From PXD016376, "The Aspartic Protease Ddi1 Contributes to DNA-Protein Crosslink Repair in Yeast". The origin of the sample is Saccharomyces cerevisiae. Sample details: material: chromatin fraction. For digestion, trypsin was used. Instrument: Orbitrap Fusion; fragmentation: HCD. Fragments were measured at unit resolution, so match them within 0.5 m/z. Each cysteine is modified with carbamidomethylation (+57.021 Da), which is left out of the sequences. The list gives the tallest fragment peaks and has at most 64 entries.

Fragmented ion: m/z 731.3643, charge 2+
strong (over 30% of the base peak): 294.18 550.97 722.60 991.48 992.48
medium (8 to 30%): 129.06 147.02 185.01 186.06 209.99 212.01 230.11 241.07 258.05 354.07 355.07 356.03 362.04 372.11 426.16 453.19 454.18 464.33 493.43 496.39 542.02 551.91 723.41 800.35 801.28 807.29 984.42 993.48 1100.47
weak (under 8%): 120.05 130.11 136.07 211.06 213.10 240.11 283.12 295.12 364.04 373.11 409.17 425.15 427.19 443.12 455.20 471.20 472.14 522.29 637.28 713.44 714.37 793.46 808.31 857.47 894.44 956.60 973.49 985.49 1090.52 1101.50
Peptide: QENVPTSYTSGLR(+10) - 99%
Modified residues: a heavy SILAC label on R13; Molecular formula: C55[13C]6H98N14[15N]4O23; Cleavages seen: 6 of 12; Organism: Saccharomyces cerevisiae; Order not fixed by the main ion series: Q1-E2, S7-L12
Annotation:
mz,ion
136.07,imm(Y)
185.01,y1
230.11,a2
240.11,b2-H2O
241.07,b2-NH3
258.05,b2
354.07,b3-H2O
355.07,b3-NH3 or y3
372.11,b3
373.11,b3 isotope
425.15,y4-NH3
443.12,a4
453.19,b4-H2O
471.20,b4
496.39,y9++
722.60,parent-H2O++
793.46,y7
894.44,y8
973.49,y9-H2O
991.48,y9
992.48,y9 isotope